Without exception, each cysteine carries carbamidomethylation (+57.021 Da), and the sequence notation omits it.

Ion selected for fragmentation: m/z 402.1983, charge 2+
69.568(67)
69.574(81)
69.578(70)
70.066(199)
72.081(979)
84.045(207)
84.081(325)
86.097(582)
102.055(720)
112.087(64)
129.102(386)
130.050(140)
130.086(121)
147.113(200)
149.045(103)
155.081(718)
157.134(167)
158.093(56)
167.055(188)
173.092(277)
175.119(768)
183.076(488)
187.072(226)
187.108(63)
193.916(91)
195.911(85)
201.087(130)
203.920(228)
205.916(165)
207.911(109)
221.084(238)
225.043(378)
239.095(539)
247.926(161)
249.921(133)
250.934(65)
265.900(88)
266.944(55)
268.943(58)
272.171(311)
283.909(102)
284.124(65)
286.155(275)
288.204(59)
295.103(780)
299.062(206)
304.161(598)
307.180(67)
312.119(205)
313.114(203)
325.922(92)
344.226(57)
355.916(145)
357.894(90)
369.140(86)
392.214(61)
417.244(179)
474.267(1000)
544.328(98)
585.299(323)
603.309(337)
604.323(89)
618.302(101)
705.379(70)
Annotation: 84.045 Imm-E-H2O, 86.097 Imm-L/I, 102.055 a1+, 112.087 Imm-R-NH3, 158.093 y1-NH3+, 173.092 a2+, 175.119 y1+, 183.076 b2-H2O+, 201.087 b2+, 304.161 y2+, 312.119 b3-H2O+, 369.140 b4-H2O+, 417.244 y3+, 474.267 y4+, 585.299 y5-H2O+, 603.309 y5+
Peptide matches: {"EAEGLER": 0.98}
Mods: none
Formula: C32H54N10O14
Share of listed intensity explained: 39%
Backbone bonds with an ion: 5 of 6
Protein's organism: Mus musculus
Order not shown by the fragments: E1-A2

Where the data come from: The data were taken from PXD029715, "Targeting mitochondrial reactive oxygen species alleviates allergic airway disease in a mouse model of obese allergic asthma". Organisms in this study: Bos taurus and Mus musculus. Sample details: material: lung tissue; extract: DCP-Bio1 pull-down of cysteine-sulfenylated proteins. For digestion, trypsin was used. Which instrument? Q Exactive Plus.